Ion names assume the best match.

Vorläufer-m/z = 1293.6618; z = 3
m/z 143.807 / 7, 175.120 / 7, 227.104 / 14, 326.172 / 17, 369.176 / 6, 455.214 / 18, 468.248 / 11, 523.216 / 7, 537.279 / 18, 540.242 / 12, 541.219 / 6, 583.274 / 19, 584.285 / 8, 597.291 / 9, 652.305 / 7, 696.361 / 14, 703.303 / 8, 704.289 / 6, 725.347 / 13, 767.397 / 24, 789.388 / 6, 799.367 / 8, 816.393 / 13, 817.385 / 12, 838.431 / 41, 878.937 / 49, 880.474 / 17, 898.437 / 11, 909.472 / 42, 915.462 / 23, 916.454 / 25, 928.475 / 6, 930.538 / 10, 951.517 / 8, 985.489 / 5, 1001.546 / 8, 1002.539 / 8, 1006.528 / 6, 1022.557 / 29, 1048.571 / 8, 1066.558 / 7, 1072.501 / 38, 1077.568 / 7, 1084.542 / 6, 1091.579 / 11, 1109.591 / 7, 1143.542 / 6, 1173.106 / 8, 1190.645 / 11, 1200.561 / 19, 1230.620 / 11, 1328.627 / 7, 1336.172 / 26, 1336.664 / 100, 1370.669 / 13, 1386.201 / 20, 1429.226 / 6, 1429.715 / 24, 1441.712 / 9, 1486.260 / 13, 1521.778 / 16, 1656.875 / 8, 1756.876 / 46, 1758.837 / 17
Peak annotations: 175.120 = y1 +R, 537.279 = y4 +QYA, 652.305 = y5 +D, 1072.501 = y8 +PHW, 1143.542 = y9 +A, 1200.561 = y10 +G, 1370.669 = y12 +GL, 1441.712 = y13 +A, 1756.876 = y16 +PAF, 878.937 = y16++, 928.475 = y17++ +V, 1066.558 = y19++ +YL, 1173.106 = y22++ +GGV, 1336.172 = y25++ +PDN, 1429.226 = y27++ +SV, 369.176 = b4, 468.248 = b5 +V, 597.291 = b6 +E, 725.347 = b7 +Q, 838.431 = b8 +L, 909.472 = b9 +A, 1022.557 = b10 +L, 1109.591 = b11 +S, 1091.579 = b11-H2O, 1190.645 = b12-H2O, 227.104 = internal PE, 326.172 = internal PEV, 455.214 = internal PEVE, 540.242 = internal PDNGGV, 583.274 = internal PEVEQ, 696.361 = internal PEVEQL
Top candidate: AAPEVEQLALSVPDNGGVYLVPAFAGLGAPHWDQYAR
Match confidence: near certain, 99%
Mods: none
Elemental formula: C178H264N46O52
Explained intensity: 54%
Bond coverage: 21 of 36
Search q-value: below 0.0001
Protein match: Glycerol kinase (glpK, Q726H4)
Protein positions: 323-359
Measured neutral mass: 3877.964 Da

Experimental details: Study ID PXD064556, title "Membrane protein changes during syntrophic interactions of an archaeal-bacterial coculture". Organisms in this study: Nitratidesulfovibrio vulgaris str. Hildenborough and Methanococcus maripaludis S2. Digested with trypsin. Mass spectrometer Orbitrap Exploris 480, fragmentation HCD.